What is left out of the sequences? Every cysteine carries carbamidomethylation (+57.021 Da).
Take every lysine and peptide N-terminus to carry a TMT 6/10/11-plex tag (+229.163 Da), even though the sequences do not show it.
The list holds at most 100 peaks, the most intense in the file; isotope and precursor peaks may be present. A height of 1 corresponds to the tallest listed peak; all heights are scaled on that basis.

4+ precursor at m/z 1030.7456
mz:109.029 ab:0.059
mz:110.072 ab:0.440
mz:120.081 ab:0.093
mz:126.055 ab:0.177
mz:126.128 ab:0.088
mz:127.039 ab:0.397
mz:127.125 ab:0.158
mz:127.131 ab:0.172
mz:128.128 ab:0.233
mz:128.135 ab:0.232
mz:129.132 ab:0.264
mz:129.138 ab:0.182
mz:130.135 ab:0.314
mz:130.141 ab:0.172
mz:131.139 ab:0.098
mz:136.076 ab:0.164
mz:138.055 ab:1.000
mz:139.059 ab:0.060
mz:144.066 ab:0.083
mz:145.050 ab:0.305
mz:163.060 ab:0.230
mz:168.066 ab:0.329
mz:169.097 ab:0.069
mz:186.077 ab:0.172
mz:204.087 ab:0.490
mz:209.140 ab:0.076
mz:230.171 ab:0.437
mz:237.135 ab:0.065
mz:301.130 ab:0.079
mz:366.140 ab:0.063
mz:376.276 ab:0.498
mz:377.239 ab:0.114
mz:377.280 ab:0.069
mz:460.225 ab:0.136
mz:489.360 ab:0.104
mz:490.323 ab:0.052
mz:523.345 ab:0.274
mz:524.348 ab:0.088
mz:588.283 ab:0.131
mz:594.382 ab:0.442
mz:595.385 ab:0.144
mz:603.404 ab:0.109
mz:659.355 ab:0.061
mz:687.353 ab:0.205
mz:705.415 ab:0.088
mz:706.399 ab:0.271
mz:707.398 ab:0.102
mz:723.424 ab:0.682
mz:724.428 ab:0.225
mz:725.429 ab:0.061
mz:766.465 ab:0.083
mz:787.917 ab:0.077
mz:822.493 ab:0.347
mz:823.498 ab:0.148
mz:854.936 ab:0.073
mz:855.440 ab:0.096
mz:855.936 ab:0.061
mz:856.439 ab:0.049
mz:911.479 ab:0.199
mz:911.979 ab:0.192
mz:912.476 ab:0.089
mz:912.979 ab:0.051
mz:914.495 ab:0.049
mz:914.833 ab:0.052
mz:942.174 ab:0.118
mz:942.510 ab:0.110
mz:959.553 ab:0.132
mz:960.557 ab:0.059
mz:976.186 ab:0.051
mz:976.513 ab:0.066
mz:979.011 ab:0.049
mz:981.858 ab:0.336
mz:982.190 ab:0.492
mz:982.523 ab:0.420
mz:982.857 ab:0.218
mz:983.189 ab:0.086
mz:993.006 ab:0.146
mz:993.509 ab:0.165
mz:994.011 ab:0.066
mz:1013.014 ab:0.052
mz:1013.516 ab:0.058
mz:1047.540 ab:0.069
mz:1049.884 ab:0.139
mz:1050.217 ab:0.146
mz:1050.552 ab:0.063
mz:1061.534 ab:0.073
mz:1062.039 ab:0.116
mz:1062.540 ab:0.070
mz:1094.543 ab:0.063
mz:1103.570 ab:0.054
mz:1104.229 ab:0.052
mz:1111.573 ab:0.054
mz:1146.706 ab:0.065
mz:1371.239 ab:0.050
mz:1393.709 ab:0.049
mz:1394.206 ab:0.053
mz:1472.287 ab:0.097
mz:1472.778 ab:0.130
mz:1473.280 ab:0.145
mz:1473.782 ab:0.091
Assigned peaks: 376.276 y1 +K, 523.345 y2 +F, 594.382 y3 +A, 723.424 y4 +E, 822.493 y5 +V, 959.553 y6 +H, 377.239 b1 +F, 490.323 b2 +L, 706.399 b4 +TD, 705.415 y4-H2O, 138.055 oxonium HexNAc fragment, 144.066 oxonium HexNAc fragment, 168.066 oxonium HexNAc-2H2O, 186.077 oxonium HexNAc-H2O, 204.087 oxonium HexNAc, 366.140 oxonium HexHexNAc, 981.858 Y1+++, 1103.570 Y3+++, 1472.287 Y1++, 209.140 internal HV-CO, 237.135 internal HV, 301.130 internal YH, 110.072 imm(H), 120.081 imm(F), 136.076 imm(Y), 230.171 intact tag, 126.128 reporter ion, 127.125 reporter ion, 127.131 reporter ion, 128.128 reporter ion, 128.135 reporter ion, 129.132 reporter ion, 129.138 reporter ion, 130.135 reporter ion, 130.141 reporter ion, 131.139 reporter ion, 139.059 oxonium HexNAc fragment 13C, 377.280 y1 13C, 524.348 y2 13C, 595.385 y3 13C, 707.398 b4 13C, 724.428 y4 13C, 725.429 y4 13C2, 823.498 y5 13C, 960.557 y6 13C, 982.190 Y1+++ 13C, 982.523 Y1+++ 13C2, 982.857 Y1+++ 13C3, 1472.778 Y1++ 13C, 1473.280 Y1++ 13C2, 1473.782 Y1++ 13C3
Candidate peptides:
  FLTDVERN(HexNAc2Hex6)ETALYHVEAFK with an M+1 precursor 0.90
Molecular formula: C172[13C]8H282N30[15N]2O76; Calculated mass: 4117.9395 Da; Bond coverage: 9 of 18; Organism: Mus musculus; Order taken from the database: T3-D4, V5-Y13

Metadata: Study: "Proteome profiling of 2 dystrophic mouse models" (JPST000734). Sample species: Mus musculus. Sample conditions: strain: C57BL/6 background; material: tibialis anterior muscle; health: mixed: healthy and Duchenne muscular dystrophy models; time: 16 weeks of age; multiplexed genotypes: wild type, mdx, mdx52 (3 mice each); fraction: IEF fraction 71. enzyme=trypsin. Acquisition: HCD on Q Exactive.